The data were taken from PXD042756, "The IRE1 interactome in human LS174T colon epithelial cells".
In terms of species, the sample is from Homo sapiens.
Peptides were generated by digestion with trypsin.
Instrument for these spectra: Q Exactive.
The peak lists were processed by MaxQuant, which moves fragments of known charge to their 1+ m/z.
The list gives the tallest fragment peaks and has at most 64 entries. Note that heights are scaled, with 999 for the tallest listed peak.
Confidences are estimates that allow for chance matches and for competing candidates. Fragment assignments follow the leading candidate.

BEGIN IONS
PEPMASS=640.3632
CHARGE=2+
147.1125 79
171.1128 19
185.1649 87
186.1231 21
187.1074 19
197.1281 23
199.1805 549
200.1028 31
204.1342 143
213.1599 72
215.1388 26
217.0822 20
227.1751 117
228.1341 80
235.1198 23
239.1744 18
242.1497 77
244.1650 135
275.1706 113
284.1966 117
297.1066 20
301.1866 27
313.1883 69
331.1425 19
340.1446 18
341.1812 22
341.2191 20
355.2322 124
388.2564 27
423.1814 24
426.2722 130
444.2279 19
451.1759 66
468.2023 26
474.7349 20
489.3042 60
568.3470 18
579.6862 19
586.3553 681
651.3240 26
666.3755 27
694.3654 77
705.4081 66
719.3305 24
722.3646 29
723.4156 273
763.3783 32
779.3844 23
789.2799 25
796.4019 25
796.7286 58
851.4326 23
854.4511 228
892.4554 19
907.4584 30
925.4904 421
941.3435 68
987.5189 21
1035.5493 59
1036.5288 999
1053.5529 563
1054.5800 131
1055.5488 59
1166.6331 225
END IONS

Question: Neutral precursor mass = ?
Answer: 1278.712 Da, obtained as 2 × (m/z − 1.00728).

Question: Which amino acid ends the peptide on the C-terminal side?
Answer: K, lysine.

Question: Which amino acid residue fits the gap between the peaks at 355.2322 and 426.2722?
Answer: Taking the difference yields 71.0400, in agreement with alanine (A), residue mass 71.0371.

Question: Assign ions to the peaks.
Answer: {"y1 +K": 147.11, "y2 +G": 204.13, "y3 +A": 275.17, "y4 +L": 388.26, "y5 +T": 489.30, "y6 +P": 586.36, "y7 +H": 723.42, "y8 +M": 854.45, "y9 +A": 925.49, "y10 +Q": 1053.55, "y11 +I": 1166.63, "b2 +LI": 227.18, "b3 +Q": 355.23, "b4 +A": 426.27, "b6 +MH": 694.37, "b8 +PT": 892.46, "y2-H2O": 186.12, "y2-NH3": 187.11, "y6-H2O": 568.35, "y7-H2O": 705.41, "y10-H2O": 1035.55, "y10-NH3": 1036.53, "a2": 199.18, "a6": 666.38, "int(TL-H2O)": 197.13, "int(QA)": 200.10, "int(TL)": 215.14, "int(HP)": 235.12, "int(IQ)": 242.15, "int(IQA)": 313.19, "int(QAM)": 331.14, "int(AMH)": 340.14, "int(IQAM)": 444.23, "int(QAMH)": 468.20}

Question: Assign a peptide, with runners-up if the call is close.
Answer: LIQAMHPTLAGK
Conf.: 99%

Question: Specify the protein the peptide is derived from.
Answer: Polyadenylate-binding protein 1 (PABPC1, P11940), residues 569 to 580 (not unique: other genes encoding it, 1).

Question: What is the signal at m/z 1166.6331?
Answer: At m/z 1166.6331: y11, corresponding to the last 11 residues (IQAMHPTLAGK), charge 1+.

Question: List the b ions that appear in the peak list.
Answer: b2, b3, b4, b6 and b8.

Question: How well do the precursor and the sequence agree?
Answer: Since the calculated m/z is 640.3632, the error works out to 0.0 ppm.